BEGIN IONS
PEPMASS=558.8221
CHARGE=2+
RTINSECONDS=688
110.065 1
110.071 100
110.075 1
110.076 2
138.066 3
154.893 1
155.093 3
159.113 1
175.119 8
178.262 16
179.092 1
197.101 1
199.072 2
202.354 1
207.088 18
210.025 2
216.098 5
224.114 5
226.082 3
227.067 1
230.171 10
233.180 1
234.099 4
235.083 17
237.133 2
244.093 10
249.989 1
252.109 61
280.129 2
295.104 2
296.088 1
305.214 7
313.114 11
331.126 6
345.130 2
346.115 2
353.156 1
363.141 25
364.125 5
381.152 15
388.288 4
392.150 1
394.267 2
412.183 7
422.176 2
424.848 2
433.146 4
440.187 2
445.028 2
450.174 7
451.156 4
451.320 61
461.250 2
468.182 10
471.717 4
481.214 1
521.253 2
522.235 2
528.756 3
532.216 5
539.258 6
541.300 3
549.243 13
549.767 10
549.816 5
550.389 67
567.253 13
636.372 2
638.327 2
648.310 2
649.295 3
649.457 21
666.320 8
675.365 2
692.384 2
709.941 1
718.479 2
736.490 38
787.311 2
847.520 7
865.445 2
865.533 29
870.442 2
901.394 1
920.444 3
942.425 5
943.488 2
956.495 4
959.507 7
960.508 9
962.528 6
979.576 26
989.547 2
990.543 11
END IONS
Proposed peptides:
  HNESVVK[+304.2071] - 0.99
PTMs: a TMTpro tag on K7 | Matched intensity: 75% | Bonds covered: 6 of 6 | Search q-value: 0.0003 | Residues whose order the peaks leave open: none
Fragment annotation: Imm-H (110.071); internal NE-CO (216.098); a2+ (224.114); b4-NH3++ (226.082); b2-H2O+ (234.099); b2-NH3+ (235.083); internal NE (244.093); b2+ (252.109); tag ion (305.214); internal NES-H2O (313.114); internal NES (331.126); a3+ (353.156); b3-H2O+ (363.141); b3-NH3+ (364.125); b3+ (381.152); a4+ (440.187); b4-H2O+ (450.174); b4-NH3+ (451.156); y1+ (451.320); b4+ (468.182); a5+ (539.258); b5-H2O+ (549.243); precursor-H2O++ (549.816); y2+ (550.389); b5+ (567.253); a6+ (638.327); b6-H2O+ (648.310); b6-NH3+ (649.295); y3+ (649.457); b6+ (666.320); y4-H2O+ (718.479); y4+ (736.490); y5-H2O+ (847.520); y5+ (865.533); y6+ (979.576)

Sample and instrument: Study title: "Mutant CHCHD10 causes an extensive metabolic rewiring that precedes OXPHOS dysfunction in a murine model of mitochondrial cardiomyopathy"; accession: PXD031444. Source species: Mus musculus. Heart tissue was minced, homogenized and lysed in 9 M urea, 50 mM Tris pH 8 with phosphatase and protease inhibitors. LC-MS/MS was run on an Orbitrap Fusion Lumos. Protein digestion was performed with trypsin. Note that the data were acquired on Orbitrap Fusion Lumos with HCD fragmentation.